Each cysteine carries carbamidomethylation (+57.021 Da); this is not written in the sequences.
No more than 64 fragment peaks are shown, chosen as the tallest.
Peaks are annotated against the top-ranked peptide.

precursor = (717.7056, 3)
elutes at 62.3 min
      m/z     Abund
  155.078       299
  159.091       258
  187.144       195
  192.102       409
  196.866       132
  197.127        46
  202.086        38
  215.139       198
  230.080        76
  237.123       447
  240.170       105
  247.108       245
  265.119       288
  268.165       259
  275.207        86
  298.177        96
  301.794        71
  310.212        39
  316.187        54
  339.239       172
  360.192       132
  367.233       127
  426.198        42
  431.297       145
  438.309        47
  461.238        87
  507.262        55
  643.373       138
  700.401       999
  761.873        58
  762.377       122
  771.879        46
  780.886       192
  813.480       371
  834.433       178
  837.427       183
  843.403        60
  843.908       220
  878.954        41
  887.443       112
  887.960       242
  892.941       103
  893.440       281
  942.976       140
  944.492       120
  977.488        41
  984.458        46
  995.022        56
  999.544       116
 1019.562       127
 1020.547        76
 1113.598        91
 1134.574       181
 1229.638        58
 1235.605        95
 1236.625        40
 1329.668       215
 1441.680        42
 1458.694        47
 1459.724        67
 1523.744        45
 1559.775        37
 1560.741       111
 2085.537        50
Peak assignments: 275.207 (y2), 431.297 (y4), 643.373 (y6), 700.401 (y7), 813.480 (y8), 999.544 (y9), 1113.598 (y10), 1329.668 (y12), 1458.694 (y13), 1559.775 (y14), 887.443 (y16(2+)), 265.119 (b2), 1441.680 (y13-NH3), 771.879 (y14-NH3(2+)), 878.954 (y16-NH3(2+)), 247.108 (b2-H2O), 360.192 (b3-H2O), 461.238 (b4-H2O), 237.123 (a2), 187.144 (internal TL-CO), 197.127 (internal TL-H2O), 215.139 (internal TL), 298.177 (internal TLT-H2O), 316.187 (internal TLT), 159.091 (immonium W)
Interpretation: YTLTLTETDNWIGPDGVKK (99%)
Calculated monoisotopic mass: 2150.0895 Da
Error: +2.5 ppm
Explained intensity: 49%
Cleavages seen: 12 of 18
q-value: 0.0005
Measured neutral mass: 2150.095 Da
Residues whose order the peaks leave open: Y1-T2, T4-L5, T8-D9, P14-D15, G16-V17
Probable co-eluting peptide: GPLVVYSAETDGKDLVQGFR [z=3] - 268.165 (b3), 367.233 (b4), 507.262 (y4), 1019.562 (y9)

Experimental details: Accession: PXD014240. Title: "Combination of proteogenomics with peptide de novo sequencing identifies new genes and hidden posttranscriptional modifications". The biological material was derived from Sordaria macrospora. Conditions of this sample: strain: R19027 (wild type); genotype: wild type; genome: PRJNA391581; material: mycelium; time: 7 days; medium: BMM liquid medium; method: trypsin digestion, pH 8. The digestion used trypsin.